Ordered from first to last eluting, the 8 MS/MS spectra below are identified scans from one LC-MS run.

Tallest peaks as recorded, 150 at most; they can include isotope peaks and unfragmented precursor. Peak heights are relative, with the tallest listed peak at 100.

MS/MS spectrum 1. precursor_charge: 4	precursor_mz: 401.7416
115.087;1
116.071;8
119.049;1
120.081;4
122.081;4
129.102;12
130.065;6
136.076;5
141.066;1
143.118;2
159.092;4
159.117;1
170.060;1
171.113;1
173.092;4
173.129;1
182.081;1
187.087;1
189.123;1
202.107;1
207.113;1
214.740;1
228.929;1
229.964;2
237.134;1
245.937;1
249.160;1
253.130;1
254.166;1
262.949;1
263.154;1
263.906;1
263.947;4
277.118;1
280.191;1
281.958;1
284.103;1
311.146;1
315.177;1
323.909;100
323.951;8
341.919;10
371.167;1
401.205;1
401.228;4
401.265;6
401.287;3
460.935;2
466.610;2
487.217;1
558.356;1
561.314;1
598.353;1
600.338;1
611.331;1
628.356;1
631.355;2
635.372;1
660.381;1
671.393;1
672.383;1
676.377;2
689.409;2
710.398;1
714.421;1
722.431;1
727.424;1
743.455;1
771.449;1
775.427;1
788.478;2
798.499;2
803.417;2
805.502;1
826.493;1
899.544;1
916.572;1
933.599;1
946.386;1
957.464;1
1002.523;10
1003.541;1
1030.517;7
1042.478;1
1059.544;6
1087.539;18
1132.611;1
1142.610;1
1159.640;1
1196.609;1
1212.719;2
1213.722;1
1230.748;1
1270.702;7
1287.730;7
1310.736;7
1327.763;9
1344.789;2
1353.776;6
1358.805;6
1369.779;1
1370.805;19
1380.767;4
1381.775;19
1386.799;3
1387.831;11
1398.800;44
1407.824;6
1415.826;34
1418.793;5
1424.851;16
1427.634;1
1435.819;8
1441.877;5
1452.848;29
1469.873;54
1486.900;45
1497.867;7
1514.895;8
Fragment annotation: [(189.123, "y2"), (129.102, "b2(2+)"), (689.409, "b5"), (788.478, "b6"), (916.572, "b7"), (1230.748, "b9"), (1344.789, "b10"), (1415.826, "b11"), (1514.895, "b12"), (171.113, "y2-H2O"), (671.393, "b5-H2O"), (672.383, "b5-NH3"), (771.449, "b6-NH3"), (899.544, "b7-NH3"), (1327.763, "b10-NH3"), (1398.800, "b11-NH3"), (1497.867, "b12-NH3"), (1387.831, "a11"), (1486.900, "a12"), (561.314, "int(KRFE)"), (120.081, "immonium F"), (159.092, "immonium W")]
Likeliest peptide: KKRFEVKKWNAVA - 0.99
Modified residues: none
Monoisotopic mass: 1602.9358 Da
Matched intensity: 30%
Cleavages seen: 8 of 12
Protein's organism: Homo sapiens

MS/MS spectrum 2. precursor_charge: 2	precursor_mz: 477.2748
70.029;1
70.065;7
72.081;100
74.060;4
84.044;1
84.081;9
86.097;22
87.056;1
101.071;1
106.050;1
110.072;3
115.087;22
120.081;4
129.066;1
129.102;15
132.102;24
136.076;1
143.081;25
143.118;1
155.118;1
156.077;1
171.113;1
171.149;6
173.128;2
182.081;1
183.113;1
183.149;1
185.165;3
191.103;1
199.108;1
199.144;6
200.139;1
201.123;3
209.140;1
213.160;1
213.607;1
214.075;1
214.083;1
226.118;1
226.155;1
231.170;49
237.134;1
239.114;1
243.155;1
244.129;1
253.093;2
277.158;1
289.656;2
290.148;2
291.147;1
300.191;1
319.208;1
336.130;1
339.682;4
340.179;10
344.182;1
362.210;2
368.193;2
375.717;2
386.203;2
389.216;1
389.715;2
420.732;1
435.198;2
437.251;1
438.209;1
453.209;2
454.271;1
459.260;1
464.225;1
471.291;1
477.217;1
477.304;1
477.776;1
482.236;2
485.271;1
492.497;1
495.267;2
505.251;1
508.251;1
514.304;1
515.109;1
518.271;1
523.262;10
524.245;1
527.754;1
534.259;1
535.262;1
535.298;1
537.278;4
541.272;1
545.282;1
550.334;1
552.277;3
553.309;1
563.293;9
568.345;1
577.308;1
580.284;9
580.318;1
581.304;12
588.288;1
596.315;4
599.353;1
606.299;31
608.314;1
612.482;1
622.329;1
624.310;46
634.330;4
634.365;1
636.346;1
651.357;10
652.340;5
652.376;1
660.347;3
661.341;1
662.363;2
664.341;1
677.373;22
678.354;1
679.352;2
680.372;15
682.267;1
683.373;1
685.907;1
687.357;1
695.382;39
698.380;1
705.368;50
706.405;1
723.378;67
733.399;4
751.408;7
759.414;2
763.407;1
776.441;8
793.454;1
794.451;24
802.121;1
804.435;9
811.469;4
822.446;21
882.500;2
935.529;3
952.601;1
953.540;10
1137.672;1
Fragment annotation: [(132.102, "y1"), (231.170, "y2"), (568.345, "y5"), (683.373, "y6"), (811.469, "y7"), (882.500, "y8"), (143.081, "b2"), (386.203, "b4"), (523.262, "b5"), (624.310, "b6"), (723.378, "b7"), (822.446, "b8"), (213.160, "y2-H2O"), (550.334, "y5-H2O"), (793.454, "y7-H2O"), (368.193, "b4-H2O"), (505.251, "b5-H2O"), (606.299, "b6-H2O"), (705.368, "b7-H2O"), (804.435, "b8-H2O"), (115.087, "a2"), (495.267, "a5"), (596.315, "a6"), (695.382, "a7"), (794.451, "a8"), (953.540, "p"), (171.149, "int(VV-CO)"), (173.128, "int(TV-CO)"), (183.113, "int(TV-H2O)"), (199.144, "int(VV)"), (200.139, "int(AK)"), (201.123, "int(TV)"), (239.114, "int(HT)"), (244.129, "int(KD)"), (253.093, "int(DH)"), (300.191, "int(TVV)"), (437.251, "int(HTVV)"), (453.209, "int(DHTV)"), (482.236, "int(KDHT)"), (72.081, "immonium V"), (74.060, "immonium T"), (84.081, "immonium K-NH3"), (86.097, "immonium L/I"), (110.072, "immonium H")]
Likeliest peptide: AAKDHTVVL - 0.99
Modified residues: none
Monoisotopic mass: 952.5342 Da
Matched intensity: 74%
Cleavages seen: 8 of 8
Protein's organism: Homo sapiens

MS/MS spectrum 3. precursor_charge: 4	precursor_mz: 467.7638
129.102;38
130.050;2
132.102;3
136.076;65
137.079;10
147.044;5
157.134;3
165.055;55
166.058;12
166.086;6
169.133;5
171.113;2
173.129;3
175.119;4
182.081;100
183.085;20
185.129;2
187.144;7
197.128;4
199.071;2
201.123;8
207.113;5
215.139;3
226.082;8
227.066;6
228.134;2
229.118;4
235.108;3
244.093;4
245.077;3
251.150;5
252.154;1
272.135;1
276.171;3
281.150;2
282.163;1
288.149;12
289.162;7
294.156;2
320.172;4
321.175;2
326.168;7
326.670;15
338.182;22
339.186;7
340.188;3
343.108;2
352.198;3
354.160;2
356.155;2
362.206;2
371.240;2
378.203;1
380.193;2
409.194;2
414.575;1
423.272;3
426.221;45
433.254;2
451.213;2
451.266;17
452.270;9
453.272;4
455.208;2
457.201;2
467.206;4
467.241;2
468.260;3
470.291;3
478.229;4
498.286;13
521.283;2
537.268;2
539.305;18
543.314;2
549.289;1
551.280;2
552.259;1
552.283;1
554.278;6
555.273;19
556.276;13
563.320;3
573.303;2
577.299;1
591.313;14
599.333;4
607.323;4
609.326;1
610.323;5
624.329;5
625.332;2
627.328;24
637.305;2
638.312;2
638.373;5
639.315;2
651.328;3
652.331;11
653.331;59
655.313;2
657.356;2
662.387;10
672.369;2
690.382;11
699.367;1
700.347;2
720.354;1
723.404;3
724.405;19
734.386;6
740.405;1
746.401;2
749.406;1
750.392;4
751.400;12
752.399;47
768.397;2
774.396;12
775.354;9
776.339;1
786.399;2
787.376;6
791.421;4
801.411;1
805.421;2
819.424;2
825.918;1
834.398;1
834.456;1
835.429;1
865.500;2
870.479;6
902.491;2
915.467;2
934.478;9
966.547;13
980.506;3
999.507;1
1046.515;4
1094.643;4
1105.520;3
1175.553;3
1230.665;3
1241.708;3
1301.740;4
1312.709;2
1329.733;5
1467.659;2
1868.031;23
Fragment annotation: [(175.119, "y1"), (289.162, "y2"), (426.221, "y3"), (539.305, "y4"), (638.373, "y5"), (865.500, "y7"), (433.254, "y7(2+)"), (966.547, "y8"), (1094.643, "y9"), (1241.708, "y10"), (414.575, "y10(3+)"), (288.149, "b2"), (498.286, "b4"), (627.328, "b5"), (774.396, "b6"), (902.491, "b7"), (1230.665, "b10"), (1329.733, "b11"), (272.135, "y2-NH3"), (409.194, "y3-NH3"), (607.323, "b10-NH3(2+)"), (1312.709, "b11-NH3"), (470.291, "a4"), (599.333, "a5"), (746.401, "a6"), (1301.740, "a11"), (1868.031, "p")]
Likeliest peptide: RMPLEFKTLNVLHNR - 0.99
Modified residues: none
Monoisotopic mass: 1867.0251 Da
Matched intensity: 20%
Cleavages seen: 11 of 14
Protein's organism: Homo sapiens

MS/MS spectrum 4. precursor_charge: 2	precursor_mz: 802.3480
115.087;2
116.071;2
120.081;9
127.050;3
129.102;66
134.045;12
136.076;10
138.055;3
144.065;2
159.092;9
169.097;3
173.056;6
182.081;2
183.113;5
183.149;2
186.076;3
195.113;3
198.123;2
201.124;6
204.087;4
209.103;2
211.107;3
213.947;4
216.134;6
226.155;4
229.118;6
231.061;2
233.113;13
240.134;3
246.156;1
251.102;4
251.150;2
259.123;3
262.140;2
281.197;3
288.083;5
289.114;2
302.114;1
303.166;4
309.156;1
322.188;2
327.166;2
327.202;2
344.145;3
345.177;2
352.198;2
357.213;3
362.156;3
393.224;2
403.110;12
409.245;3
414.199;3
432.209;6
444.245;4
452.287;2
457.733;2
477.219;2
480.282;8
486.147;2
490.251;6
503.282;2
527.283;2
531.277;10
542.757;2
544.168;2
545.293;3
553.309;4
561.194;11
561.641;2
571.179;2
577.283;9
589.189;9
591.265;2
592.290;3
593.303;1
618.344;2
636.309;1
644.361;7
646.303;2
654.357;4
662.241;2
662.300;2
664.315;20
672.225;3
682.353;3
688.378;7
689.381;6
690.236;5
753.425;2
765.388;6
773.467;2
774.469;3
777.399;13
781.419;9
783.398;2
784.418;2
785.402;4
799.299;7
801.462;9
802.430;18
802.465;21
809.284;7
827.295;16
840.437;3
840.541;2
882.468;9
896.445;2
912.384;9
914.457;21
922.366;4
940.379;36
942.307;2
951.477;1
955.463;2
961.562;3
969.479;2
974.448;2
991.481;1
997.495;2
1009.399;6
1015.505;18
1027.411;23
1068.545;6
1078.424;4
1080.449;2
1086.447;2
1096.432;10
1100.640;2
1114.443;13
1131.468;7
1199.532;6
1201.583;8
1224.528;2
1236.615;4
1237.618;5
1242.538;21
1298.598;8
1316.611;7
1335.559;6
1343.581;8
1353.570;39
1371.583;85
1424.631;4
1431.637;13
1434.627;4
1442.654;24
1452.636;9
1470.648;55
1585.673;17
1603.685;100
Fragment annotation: [(134.045, "y1"), (233.113, "y2"), (362.156, "y3"), (490.251, "y4"), (577.283, "y5"), (664.315, "y6"), (777.399, "y7"), (914.457, "y8"), (457.733, "y8(2+)"), (1015.505, "y9"), (1201.583, "y10"), (1316.611, "y11"), (1431.637, "y12"), (173.056, "b2"), (288.083, "b3"), (403.110, "b4"), (589.189, "b5"), (690.236, "b6"), (827.295, "b7"), (940.379, "b8"), (1027.411, "b9"), (1114.443, "b10"), (1242.538, "b11"), (1371.583, "b12"), (1470.648, "b13"), (344.145, "y3-H2O"), (646.303, "y6-H2O"), (896.445, "y8-H2O"), (997.495, "y9-H2O"), (592.290, "y10-H2O(2+)"), (1298.598, "y11-H2O"), (571.179, "b5-H2O"), (672.225, "b6-H2O"), (809.284, "b7-H2O"), (922.366, "b8-H2O"), (1009.399, "b9-H2O"), (1096.432, "b10-H2O"), (1224.528, "b11-H2O"), (1353.570, "b12-H2O"), (1452.636, "b13-H2O"), (561.194, "a5"), (662.241, "a6"), (799.299, "a7"), (912.384, "a8"), (1086.447, "a10"), (1343.581, "a12"), (1442.654, "a13"), (1603.685, "p"), (183.113, "int(LS-H2O)"), (198.123, "int(SK-H2O)"), (201.124, "int(LS)"), (211.107, "int(EV-H2O)"), (216.134, "int(SK)"), (229.118, "int(EV)"), (231.061, "int(DD)"), (251.150, "int(HL)"), (302.114, "int(DW)"), (303.166, "int(SSK)"), (327.166, "int(SKE-H2O)"), (345.177, "int(SKE)"), (352.198, "int(THL)"), (357.213, "int(KEV)"), (432.209, "int(SSKE)"), (444.245, "int(SKEV)"), (159.092, "immonium W")]
Likeliest peptide: GDDDWTHLSSKEVD - 0.99
Modified residues: none
Monoisotopic mass: 1602.6798 Da
Matched intensity: 65%
Cleavages seen: 12 of 13
Protein's organism: Homo sapiens

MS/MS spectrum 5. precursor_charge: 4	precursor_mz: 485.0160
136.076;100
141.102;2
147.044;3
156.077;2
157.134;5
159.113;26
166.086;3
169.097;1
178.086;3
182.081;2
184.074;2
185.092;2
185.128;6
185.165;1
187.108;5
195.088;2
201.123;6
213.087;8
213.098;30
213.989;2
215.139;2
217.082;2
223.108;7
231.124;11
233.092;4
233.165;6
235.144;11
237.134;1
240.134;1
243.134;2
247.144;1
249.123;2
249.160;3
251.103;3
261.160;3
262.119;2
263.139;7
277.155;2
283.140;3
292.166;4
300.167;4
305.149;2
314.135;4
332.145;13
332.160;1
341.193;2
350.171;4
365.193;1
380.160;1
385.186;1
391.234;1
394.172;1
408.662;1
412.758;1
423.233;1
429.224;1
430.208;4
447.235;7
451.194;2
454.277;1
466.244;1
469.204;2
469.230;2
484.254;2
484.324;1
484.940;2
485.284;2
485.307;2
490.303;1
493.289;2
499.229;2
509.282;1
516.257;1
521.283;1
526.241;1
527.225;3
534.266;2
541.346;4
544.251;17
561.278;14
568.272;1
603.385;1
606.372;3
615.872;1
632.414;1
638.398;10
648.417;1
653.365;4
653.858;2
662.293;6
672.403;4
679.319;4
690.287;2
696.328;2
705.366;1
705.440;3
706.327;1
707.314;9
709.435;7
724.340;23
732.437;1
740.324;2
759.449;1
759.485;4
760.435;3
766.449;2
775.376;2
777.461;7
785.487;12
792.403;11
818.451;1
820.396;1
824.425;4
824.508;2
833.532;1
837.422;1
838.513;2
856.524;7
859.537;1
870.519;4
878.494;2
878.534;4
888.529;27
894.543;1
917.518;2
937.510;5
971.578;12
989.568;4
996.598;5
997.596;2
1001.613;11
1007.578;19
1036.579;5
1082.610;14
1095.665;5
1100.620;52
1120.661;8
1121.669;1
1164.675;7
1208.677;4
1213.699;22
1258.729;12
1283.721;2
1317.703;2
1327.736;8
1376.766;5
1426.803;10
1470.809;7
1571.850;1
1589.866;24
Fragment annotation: [(213.098, "y2"), (341.193, "y3"), (454.277, "y4"), (824.508, "y7"), (412.758, "y7(2+)"), (971.578, "y8"), (1100.620, "y9"), (1213.699, "y10"), (1376.766, "y11"), (300.167, "b3"), (447.235, "b4"), (561.278, "b5"), (724.340, "b6"), (837.422, "b7"), (195.088, "y2-H2O"), (1082.610, "y9-H2O"), (169.097, "b2-NH3"), (283.140, "b3-NH3"), (429.224, "b4-H2O"), (430.208, "b4-NH3"), (544.251, "b5-NH3"), (706.327, "b6-H2O"), (707.314, "b6-NH3"), (820.396, "b7-NH3"), (215.139, "int(IE-CO)"), (243.134, "int(IE)"), (249.123, "int(FT)"), (249.160, "int(YI-CO)"), (262.119, "int(NF)"), (277.155, "int(YI)"), (484.324, "int(TRIL)"), (534.266, "int(EFTR)"), (136.076, "immonium Y")]
Likeliest peptide: KGNFNYIEFTRILKHG - 0.99
Modified residues: none
Monoisotopic mass: 1936.0319 Da
Matched intensity: 41%
Cleavages seen: 10 of 15

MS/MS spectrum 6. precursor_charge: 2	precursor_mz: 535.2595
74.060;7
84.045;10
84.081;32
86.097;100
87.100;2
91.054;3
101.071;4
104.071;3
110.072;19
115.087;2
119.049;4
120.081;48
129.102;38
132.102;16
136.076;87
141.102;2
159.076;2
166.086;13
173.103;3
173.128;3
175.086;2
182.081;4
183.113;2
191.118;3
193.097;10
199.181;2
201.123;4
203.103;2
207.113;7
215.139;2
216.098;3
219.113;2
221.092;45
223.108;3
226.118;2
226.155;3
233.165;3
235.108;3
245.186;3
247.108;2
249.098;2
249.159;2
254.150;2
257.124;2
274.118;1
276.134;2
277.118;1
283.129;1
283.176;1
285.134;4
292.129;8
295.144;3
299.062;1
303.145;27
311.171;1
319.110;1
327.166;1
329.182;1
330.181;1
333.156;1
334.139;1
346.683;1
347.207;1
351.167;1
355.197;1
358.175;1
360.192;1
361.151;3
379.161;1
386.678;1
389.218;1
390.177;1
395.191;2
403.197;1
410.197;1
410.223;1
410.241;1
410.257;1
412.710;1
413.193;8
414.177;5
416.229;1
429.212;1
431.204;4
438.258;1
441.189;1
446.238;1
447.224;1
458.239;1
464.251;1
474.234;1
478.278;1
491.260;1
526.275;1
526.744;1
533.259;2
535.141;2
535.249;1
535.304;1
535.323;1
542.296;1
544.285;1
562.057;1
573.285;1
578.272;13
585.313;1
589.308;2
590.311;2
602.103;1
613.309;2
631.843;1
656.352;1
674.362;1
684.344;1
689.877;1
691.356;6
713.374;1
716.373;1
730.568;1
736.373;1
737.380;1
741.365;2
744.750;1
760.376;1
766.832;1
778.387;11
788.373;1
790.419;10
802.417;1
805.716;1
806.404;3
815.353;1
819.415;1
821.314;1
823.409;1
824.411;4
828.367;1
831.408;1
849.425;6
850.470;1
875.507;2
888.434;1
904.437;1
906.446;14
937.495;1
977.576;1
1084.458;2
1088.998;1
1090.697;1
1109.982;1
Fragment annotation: [(166.086, "y1"), (303.145, "y2"), (431.204, "y3"), (578.272, "y4"), (691.356, "y5"), (778.387, "y6"), (849.425, "y7"), (906.446, "y8"), (221.092, "b2"), (292.129, "b3"), (379.161, "b4"), (904.437, "b8"), (285.134, "y2-H2O"), (413.193, "y3-H2O"), (414.177, "y3-NH3"), (760.376, "y6-H2O"), (831.408, "y7-H2O"), (888.434, "y8-H2O"), (274.118, "b3-H2O"), (361.151, "b4-H2O"), (474.234, "b5-H2O"), (193.097, "a2"), (351.167, "a4"), (526.744, "p-NH3(2+)"), (159.076, "int(AS)"), (173.128, "int(SL-CO)"), (183.113, "int(SL-H2O)"), (201.123, "int(SL)"), (216.098, "int(GAS)"), (276.134, "int(FQ)"), (329.182, "int(GASL)"), (389.218, "int(LFQ)"), (526.275, "int(LFQH)"), (84.045, "immonium Q-NH3"), (86.097, "immonium L/I"), (101.071, "immonium Q"), (110.072, "immonium H"), (120.081, "immonium F"), (136.076, "immonium Y"), (87.100, "immonium L/I+i")]
Likeliest peptide: YGASLFQHF - 0.99
Modified residues: none
Monoisotopic mass: 1068.5029 Da
Matched intensity: 65%
Cleavages seen: 8 of 8
Protein's organism: Homo sapiens
Likely co-fragmented peptide: KAFNQFSIL (2+), giving y1 132.102, y2 245.186, b3 347.207, b5 589.308, b6 736.373, b7 823.409

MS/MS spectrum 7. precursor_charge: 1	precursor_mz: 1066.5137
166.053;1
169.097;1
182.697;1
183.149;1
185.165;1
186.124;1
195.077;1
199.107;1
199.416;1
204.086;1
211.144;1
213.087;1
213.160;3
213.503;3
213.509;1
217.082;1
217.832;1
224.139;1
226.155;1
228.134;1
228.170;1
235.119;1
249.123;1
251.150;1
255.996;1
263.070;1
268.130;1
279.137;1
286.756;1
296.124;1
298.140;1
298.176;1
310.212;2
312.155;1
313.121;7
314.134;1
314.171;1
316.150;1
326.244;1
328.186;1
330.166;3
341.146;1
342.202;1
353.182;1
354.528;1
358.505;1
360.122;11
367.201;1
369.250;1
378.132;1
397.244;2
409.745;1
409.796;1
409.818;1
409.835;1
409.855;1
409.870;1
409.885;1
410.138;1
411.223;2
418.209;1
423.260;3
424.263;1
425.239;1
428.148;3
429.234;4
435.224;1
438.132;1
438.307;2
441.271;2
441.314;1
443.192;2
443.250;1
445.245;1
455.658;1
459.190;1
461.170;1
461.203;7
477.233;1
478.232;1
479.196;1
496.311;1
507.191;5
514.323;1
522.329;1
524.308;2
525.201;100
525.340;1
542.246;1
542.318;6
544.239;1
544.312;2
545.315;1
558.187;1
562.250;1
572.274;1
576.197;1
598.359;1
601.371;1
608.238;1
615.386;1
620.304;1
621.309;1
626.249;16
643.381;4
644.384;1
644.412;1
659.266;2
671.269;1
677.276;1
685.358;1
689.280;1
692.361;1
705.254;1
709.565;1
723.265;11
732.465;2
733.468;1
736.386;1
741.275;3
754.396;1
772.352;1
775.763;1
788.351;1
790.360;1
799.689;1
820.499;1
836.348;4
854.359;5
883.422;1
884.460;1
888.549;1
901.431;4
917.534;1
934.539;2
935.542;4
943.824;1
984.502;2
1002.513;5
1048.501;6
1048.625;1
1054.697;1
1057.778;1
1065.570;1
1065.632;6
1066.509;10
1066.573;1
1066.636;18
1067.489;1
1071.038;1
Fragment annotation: [(313.121, "y2"), (428.148, "y3"), (525.201, "y4"), (626.249, "y5"), (741.275, "y6"), (854.359, "y7"), (213.160, "b2"), (326.244, "b3"), (441.271, "b4"), (542.318, "b5"), (754.396, "b7"), (901.431, "b8"), (249.123, "y2-CH4SO"), (410.138, "y3-H2O"), (461.203, "y4-CH4SO"), (507.191, "y4-H2O"), (562.250, "y5-CH4SO"), (608.238, "y5-H2O"), (677.276, "y6-CH4SO"), (723.265, "y6-H2O"), (790.360, "y7-CH4SO"), (836.348, "y7-H2O"), (423.260, "b4-H2O"), (524.308, "b5-H2O"), (736.386, "b7-H2O"), (883.422, "b8-H2O"), (185.165, "a2"), (514.323, "a5"), (1002.513, "p-CH4SO"), (1048.501, "p-H2O"), (1066.509, "p"), (199.107, "int(TP)"), (213.087, "int(PD)"), (217.082, "int(DT)"), (263.070, "int(DM[+15.9949])"), (296.124, "int(DTP-H2O)"), (312.155, "int(IDT-H2O)"), (314.134, "int(DTP)"), (330.166, "int(IDT)"), (342.202, "int(IID)"), (360.122, "int(PDM[+15.9949])"), (443.250, "int(IIDT)"), (461.170, "int(TPDM[+15.9949])"), (424.263, "b4-H2O+i")]
Likeliest peptide: VIIDTPDM[+15.9949]F - 0.99
Modified residues: oxidation on M8
Monoisotopic mass: 1065.5052 Da
Matched intensity: 67%
Cleavages seen: 7 of 8
Protein's organism: Homo sapiens

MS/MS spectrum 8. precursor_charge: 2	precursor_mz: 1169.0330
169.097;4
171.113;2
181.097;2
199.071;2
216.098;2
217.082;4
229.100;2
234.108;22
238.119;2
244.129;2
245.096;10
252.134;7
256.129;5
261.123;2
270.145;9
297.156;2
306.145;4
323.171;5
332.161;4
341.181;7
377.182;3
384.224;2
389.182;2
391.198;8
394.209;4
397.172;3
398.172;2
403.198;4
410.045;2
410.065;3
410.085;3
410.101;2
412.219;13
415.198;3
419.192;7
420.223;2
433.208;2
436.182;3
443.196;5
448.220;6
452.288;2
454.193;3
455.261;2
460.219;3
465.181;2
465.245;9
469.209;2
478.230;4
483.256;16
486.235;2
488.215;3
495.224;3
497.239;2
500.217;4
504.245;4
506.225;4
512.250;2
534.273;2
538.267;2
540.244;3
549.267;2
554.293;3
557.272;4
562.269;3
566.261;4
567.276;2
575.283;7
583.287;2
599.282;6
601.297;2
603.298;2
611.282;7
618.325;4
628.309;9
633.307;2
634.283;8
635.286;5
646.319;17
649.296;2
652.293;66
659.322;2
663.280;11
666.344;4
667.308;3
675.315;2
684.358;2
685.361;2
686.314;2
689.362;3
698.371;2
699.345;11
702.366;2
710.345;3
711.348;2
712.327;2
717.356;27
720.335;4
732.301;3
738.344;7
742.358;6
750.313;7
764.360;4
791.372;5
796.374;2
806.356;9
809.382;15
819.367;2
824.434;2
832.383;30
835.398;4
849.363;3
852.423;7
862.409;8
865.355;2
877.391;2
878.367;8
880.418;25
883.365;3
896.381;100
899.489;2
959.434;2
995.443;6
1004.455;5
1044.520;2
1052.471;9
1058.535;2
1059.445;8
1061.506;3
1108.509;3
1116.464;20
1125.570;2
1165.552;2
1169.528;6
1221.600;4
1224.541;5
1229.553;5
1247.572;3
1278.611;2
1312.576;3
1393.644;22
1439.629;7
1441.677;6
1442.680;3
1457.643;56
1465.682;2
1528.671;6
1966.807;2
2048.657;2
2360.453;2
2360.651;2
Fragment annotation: [(234.108, "y2"), (397.172, "y3"), (454.193, "y4"), (652.293, "y6"), (896.381, "y8"), (1059.445, "y9"), (1116.464, "y10"), (1229.553, "y11"), (1457.643, "y13"), (1528.671, "y14"), (495.224, "b4"), (566.261, "b5"), (667.308, "b6"), (738.344, "b7"), (809.382, "b8"), (880.418, "b9"), (1108.509, "b11"), (1221.600, "b12"), (1278.611, "b13"), (1441.677, "b14"), (216.098, "y2-H2O"), (217.082, "y2-NH3"), (436.182, "y4-H2O"), (634.283, "y6-H2O"), (832.383, "y8-CH4SO"), (878.367, "y8-H2O"), (995.443, "y9-CH4SO"), (1052.471, "y10-CH4SO"), (1165.552, "y11-CH4SO"), (1393.644, "y13-CH4SO"), (1439.629, "y13-H2O"), (649.296, "b6-H2O"), (720.335, "b7-H2O"), (791.372, "b8-H2O"), (862.409, "b9-H2O"), (538.267, "a5"), (710.345, "a7"), (852.423, "a9"), (169.097, "int(PA)"), (171.113, "int(IG)"), (229.100, "int(PM)"), (238.119, "int(PTG-H2O)"), (244.129, "int(ATA)"), (245.096, "int(PM[+15.9949])"), (252.134, "int(PAT-H2O)"), (256.129, "int(PTG)"), (261.123, "int(YP)"), (270.145, "int(PAT)"), (332.161, "int(AYP)"), (341.181, "int(PATA)"), (403.198, "int(AYPA)"), (412.219, "int(PATAA)"), (419.192, "int(PTGY)"), (433.208, "int(YPAT)"), (443.196, "int(PM[+15.9949]PT)"), (465.181, "int(GYPM[+15.9949])"), (483.256, "int(PATAAA)"), (500.217, "int(PM[+15.9949]PTG)"), (506.225, "int(PTGYS)"), (562.269, "int(PMIGY)"), (659.322, "int(PMIGYP)"), (663.280, "int(PM[+15.9949]PTGY)"), (398.172, "y3+i"), (635.286, "y6-H2O+i"), (711.348, "a7+i"), (1442.680, "b14+i")]
Likeliest peptide: YAYPATAAAPMIGYPM[+15.9949]PTGYSQ - 0.99
Modified residues: oxidation on M16
Monoisotopic mass: 2336.0493 Da
Matched intensity: 67%
Cleavages seen: 14 of 21
Protein's organism: Homo sapiens

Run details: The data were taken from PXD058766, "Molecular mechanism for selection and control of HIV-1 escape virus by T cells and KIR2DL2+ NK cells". The study covers Homo sapiens and Human immunodeficiency virus 1. Recorded for this sample: strain: CD4.221-C*12:02; material: B lymphoblastoid cells; treatment: HIV-1 NL4-3 PolV472A infection; genotype: virus Pol V472A mutant; time: 3 days post infection; extract: HLA class I peptides (W6/32 immunoprecipitation); fraction: even fraction pool. Take into account that no protease digestion was applied to these peptides. Data were collected on Q Exactive HF.